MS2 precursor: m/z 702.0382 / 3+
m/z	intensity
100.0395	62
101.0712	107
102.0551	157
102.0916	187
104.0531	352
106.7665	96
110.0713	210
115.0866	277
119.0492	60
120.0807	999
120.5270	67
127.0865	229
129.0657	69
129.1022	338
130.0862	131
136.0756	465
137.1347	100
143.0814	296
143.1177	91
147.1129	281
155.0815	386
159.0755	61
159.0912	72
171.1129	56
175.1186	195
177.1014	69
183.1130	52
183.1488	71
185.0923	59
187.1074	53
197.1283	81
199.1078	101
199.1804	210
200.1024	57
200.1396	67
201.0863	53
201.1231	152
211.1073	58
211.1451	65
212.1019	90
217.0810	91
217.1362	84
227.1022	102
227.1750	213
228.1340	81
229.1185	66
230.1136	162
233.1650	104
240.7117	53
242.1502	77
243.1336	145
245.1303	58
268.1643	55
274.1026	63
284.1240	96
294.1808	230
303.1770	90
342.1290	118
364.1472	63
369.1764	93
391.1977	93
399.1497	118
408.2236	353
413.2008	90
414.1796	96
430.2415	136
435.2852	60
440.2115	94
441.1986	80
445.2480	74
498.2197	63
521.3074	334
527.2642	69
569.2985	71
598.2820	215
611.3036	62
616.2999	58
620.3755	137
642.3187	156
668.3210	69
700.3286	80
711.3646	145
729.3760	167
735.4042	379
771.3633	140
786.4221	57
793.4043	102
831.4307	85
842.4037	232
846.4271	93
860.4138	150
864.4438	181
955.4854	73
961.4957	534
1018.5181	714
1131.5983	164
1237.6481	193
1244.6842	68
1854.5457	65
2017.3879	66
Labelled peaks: 102.0551 [immonium E]; 104.0531 [immonium M]; 115.0866 [a(2)]; 120.0807 [immonium F]; 127.0865 [GP-CO internal]; 129.1022 [y(1)-H2O]; 130.0862 [y(1)-NH3]; 143.0814 [b(2)]; 143.1177 [GL-CO internal]; 147.1129 [y(1)]; 155.0815 [GP internal]; 159.0755 [AS internal]; 171.1129 [GL internal]; 183.1130 [LS-H2O internal]; 199.1078 [PE-CO internal]; 199.1804 [LI-CO internal]; 200.1396 [IN-CO internal]; 201.1231 [LS internal]; 212.1019 [b(3)-H2O]; 217.0810 [SE internal]; 217.1362 [LM-CO internal]; 227.1022 [PE internal]; 227.1750 [LI internal]; 228.1340 [IN internal]; 230.1136 [b(3)]; 245.1303 [LM internal]; 268.1643 [IGP internal]; 274.1026 [SEG internal]; 284.1240 [GPE internal]; 294.1808 [y(2)]; 342.1290 [PED internal]; 391.1977 [y(3)-NH3]; 399.1497 [GPED internal]; 408.2236 [y(3)]; 441.1986 [PEDV internal]; 445.2480 [LSLM internal]; 521.3074 [y(4)]; 598.2820 [b(7)-H2O]; 620.3755 [y(5)]; 668.3210 [PEDVIN internal]; 711.3646 [b(8)-H2O]; 729.3760 [b(8)]; 735.4042 [y(6)]; 842.4037 [b(9)-H2O]; 846.4271 [y(7)-H2O]; 860.4138 [b(9)]; 864.4438 [y(7)]; 955.4854 [b(10)-H2O]; 961.4957 [y(8)]; 1018.5181 [y(9)]; 1131.5983 [y(10)]; 1244.6842 [y(11)]
Assignment: AASEGLSLMLIGPEDVINFK
Conf.: 0.99
Mods: none
Formula: C94H154N22O30S
Calculated mass: 2103.0922 Da
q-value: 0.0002
Taxon: Mus musculus

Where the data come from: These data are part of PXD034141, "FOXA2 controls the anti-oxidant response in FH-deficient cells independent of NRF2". Organism: Mus musculus. Sample conditions: strain: Fh1-/- clone 1 cell line; material: cells; genotype: Fh1 knockout; time: 48 hours culture; extract: RIME immunoprecipitation, on-bead tryptic digest. The enzyme used for digestion was trypsin. Fragment spectra were generated by HCD and measured on Q Exactive HF.